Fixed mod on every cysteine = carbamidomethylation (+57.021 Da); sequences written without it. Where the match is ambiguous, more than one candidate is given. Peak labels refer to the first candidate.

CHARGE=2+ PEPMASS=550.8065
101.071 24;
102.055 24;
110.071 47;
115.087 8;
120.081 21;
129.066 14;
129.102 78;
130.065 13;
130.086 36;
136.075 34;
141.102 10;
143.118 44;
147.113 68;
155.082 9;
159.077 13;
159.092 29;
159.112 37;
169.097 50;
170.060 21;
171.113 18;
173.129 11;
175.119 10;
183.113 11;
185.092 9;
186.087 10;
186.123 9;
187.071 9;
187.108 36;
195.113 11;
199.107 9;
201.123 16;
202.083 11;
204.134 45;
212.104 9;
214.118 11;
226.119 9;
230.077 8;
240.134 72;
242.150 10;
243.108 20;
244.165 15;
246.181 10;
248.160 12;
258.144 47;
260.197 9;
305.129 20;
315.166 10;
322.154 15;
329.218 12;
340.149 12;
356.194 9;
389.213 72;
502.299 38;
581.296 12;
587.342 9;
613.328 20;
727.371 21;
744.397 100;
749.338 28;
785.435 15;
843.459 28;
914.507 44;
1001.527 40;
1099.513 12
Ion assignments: 147.113 y1 +K | 204.134 y2 +G | 389.213 y4 +GQ | 502.299 y5 +I | 744.397 y7 +NQ | 843.459 y8 +V | 914.507 y9 +A | 1001.527 y10 +S | 187.108 b2 +VS | 258.144 b3 +A | 129.102 y1-H2O | 130.086 y1-NH3 | 186.123 y2-H2O | 315.166 y3-NH3 | 613.328 y6-NH3 | 727.371 y7-NH3 | 169.097 b2-H2O | 240.134 b3-H2O | 159.112 a2 | 143.118 internal AV-CO | 159.077 internal SA | 171.113 internal AV | 186.087 internal GQ | 214.118 internal VN | 242.150 internal QI | 243.108 internal NQ | 356.194 internal NQI | 101.071 immonium Q
Best match: VSAVNQIGQGK
P(correct): 99%
Modified residues: none
Precursor mass error: -0.1 ppm
Matched intensity: 65%
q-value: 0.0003
Order taken from the database: N5-Q6, G8-Q9

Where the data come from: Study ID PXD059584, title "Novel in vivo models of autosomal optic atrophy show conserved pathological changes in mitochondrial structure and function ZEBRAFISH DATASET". This sample is of Danio rerio origin. The sample: material: larval heads. The protein sample was treated with trypsin for digestion. Mass spectrometer used: Q Exactive. The peak lists were processed by MaxQuant, which moves fragments of known charge to their 1+ m/z.